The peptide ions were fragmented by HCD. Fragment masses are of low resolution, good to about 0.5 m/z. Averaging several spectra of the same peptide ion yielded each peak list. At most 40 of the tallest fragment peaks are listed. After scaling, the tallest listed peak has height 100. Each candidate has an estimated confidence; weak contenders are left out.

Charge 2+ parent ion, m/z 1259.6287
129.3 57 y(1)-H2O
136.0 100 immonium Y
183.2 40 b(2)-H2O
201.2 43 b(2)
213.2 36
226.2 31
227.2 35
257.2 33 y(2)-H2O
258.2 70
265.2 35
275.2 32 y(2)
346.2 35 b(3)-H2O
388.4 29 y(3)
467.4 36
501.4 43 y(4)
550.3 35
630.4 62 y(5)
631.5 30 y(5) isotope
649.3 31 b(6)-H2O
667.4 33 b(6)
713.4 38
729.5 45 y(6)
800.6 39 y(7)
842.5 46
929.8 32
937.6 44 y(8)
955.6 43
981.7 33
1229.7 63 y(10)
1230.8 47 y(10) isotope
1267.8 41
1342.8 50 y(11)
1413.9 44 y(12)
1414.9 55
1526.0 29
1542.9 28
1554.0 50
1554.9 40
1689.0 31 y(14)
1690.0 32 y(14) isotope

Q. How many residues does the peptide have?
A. Residues: 21.

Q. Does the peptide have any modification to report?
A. No reportable modification.

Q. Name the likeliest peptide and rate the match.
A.
#1 VTYTSDYFQALYEHAVELIQK: 0.99

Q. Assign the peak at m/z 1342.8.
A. mz=1342.8; ion=y(11); description=the last 11 residues (LYEHAVELIQK), charge 1+

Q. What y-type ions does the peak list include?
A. y2, y3, y4, y5, y6, y7, y8, y10, y11, y12 and y14.